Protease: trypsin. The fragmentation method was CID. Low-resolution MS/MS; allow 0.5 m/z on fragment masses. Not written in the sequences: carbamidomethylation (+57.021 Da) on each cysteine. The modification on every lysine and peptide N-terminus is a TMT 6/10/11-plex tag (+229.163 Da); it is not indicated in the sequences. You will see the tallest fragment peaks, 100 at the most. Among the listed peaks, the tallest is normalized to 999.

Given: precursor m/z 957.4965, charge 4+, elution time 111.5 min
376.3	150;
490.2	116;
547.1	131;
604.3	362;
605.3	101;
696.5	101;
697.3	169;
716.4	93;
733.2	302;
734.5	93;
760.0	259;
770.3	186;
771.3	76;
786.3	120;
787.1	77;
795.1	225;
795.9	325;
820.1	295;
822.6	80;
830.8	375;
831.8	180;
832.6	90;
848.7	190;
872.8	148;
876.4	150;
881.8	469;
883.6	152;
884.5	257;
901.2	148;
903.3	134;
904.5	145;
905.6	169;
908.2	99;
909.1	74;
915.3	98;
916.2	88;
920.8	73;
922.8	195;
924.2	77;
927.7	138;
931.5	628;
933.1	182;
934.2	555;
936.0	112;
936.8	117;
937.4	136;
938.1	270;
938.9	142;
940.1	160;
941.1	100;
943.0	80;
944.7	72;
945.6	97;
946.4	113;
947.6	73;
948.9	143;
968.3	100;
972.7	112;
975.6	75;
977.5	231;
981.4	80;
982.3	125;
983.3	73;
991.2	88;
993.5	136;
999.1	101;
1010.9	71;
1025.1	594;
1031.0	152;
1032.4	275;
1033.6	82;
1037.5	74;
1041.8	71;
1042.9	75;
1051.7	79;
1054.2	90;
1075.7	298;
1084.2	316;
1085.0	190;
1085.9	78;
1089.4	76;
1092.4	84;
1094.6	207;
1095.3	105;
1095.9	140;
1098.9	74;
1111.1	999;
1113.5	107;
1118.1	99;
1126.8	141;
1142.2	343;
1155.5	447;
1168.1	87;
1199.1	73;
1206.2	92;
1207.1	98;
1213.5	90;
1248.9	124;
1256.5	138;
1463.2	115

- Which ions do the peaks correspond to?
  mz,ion
376.3,y1 +K
490.2,y2 +N
547.1,y3 +G
604.3,y4 +G
733.2,y5 +E
903.3,y7 +AV
1089.4,y8 +W
760.0,y12++
830.8,y14++ +AA
881.8,y15++ +T
938.1,y16++ +L
981.4,y17++ +S
1031.0,y18++ +V
1095.3,y20++ +GA
1084.2,b19++
1155.5,b21++ +AA
605.3,y4 isotope

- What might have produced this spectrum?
  VNYGQSTDINAFVGAVSLTAADSNLWAVEGGNK, probability 99%

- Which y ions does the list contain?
  y1, y2, y3, y4, y5, y7, y8, y12, y14, y15, y16, y17, y18 and y20.